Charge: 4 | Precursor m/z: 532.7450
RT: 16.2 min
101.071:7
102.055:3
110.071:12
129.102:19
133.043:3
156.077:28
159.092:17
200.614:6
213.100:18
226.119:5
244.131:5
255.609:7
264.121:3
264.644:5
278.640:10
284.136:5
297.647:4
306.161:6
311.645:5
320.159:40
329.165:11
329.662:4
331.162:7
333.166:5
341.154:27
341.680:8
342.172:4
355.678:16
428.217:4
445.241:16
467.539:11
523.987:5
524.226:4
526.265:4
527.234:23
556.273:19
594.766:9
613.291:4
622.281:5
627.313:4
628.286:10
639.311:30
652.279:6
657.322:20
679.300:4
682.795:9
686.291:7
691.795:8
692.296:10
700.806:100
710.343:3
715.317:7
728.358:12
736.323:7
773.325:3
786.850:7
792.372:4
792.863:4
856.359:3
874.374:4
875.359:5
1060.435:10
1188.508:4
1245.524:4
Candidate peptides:
- KDSPQTAPDKGQC(cam)STWGAGH | almost certain, 99%
Molecular formula: C88H134N28O32S
Mass error: +3.3 ppm
Matched intensity: 77%
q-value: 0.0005
Source protein: Mucin-6 (MUC6, Q6W4X9)
Measured neutral mass: 2126.951 Da
Ion assignments: y13^2 700.81, b6-H2O^2 320.16, b6-H2O 639.31, y1 156.08, y4 341.15, y5 527.23, b6 657.32, b5 556.27, y2 213.10, imm. W 159.09, b7-H2O^2 355.68, b7 728.36, imm. H 110.07, y13^3 467.54, b6^2 329.17, b5^2 278.64, y6 628.29, y10 1060.44, y13-NH3^2 692.30, y11^2 594.77, y13-H2O^2 691.80, y7 715.32, b3 331.16, y14^2 736.32, internal PDKGQC(cam) 686.29, y15^2 786.85, imm. Q 101.07, y12^2 652.28, b2-H2O 226.12, y3 284.14, b2 244.13, internal PDKGQ 526.27, b4 428.22, b12^2 627.31, imm. C(cam) 133.04, b7-H2O 710.34, y5^2 264.12

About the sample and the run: The sample was prepared from Homo sapiens. The peptides were not produced by a protease digestion step. Data acquired on Orbitrap Exploris 480.